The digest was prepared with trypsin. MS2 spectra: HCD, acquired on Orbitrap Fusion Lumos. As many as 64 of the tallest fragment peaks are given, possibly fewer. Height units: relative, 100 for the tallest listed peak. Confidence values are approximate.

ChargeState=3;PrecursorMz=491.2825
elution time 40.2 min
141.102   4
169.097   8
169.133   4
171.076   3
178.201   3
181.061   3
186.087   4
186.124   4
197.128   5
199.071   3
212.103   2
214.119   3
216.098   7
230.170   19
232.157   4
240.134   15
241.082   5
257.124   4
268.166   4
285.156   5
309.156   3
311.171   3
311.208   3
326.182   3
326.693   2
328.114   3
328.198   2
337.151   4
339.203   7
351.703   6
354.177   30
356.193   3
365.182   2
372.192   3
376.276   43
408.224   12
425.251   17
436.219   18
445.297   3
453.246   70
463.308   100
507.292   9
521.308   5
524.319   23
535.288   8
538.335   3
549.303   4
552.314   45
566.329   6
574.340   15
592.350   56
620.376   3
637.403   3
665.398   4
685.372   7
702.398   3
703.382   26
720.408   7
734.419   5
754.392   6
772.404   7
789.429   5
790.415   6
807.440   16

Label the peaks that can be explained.
y1+ = 376.276 | y2+ = 463.308 | y2++ = 232.157 | y3+ = 592.350 | y4+ = 720.408 | y5+ = 807.440 | b2+ = 197.128 | b3+ = 268.166 | b4+ = 339.203 | b5+ = 453.246 | b6+ = 552.314 | b7+ = 665.398 | y2-H2O+ = 445.297 | y3-H2O+ = 574.340 | y4-H2O+ = 702.398 | y4-NH3+ = 703.382 | y4-H2O++ = 351.703 | y5-H2O+ = 789.429 | y5-NH3+ = 790.415 | b5-NH3+ = 436.219 | b6-NH3+ = 535.288 | b8-H2O+ = 734.419 | a2+ = 169.133 | a4+ = 311.208 | a5+ = 425.251 | a6+ = 524.319 | a7+ = 637.403 | internal PA-CO = 141.102 | internal PA = 169.097 | internal AN = 186.087 | internal NV-CO = 186.124 | internal NV = 214.119 | internal SQ = 216.098 | internal PAA = 240.134 | internal AAN = 257.124 | internal ANV = 285.156 | internal PAAN = 354.177 | internal AANV = 356.193 | internal PAANVL = 566.329 | cleaved tag = 230.170

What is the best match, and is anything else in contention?
1) VPAANVLSQESK(+229.16): 99%

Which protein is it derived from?
Isovaleryl-CoA dehydrogenase, mitochondrial (Ivd, Q9JHI5), residues 261 to 272.